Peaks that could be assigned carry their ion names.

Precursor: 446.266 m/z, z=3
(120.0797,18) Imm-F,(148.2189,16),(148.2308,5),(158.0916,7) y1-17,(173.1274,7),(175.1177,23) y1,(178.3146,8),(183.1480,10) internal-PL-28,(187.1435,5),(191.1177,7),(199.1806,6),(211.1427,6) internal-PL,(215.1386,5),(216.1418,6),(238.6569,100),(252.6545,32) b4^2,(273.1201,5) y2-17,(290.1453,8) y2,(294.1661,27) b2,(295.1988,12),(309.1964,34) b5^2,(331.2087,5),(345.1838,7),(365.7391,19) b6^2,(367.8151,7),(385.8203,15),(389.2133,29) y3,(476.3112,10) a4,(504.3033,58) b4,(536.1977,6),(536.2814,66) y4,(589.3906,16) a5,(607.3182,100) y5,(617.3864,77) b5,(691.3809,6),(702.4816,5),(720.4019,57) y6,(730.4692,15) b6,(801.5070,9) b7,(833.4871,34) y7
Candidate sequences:
1. RHPLLLAFVDR, probability 0.99
Modified residues: none
Elemental formula: C62H101N19O14
Calculated monoisotopic mass: 1335.7775 Da
Share of listed intensity explained: 74%
Measured neutral mass: 1335.776 Da
Order not fixed by the main ion series: R1-H2, P3-L4

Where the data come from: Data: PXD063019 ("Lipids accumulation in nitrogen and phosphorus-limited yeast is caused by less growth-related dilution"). Species listed for the study: Yarrowia lipolytica and Rhodotorula toruloides. Sample conditions: strain: IFO0880; material: cells; method: label-free data-dependent acquisition, Orbitrap Fusion Lumos. Digestion was done with trypsin. The technique used to fragment the peptides was HCD.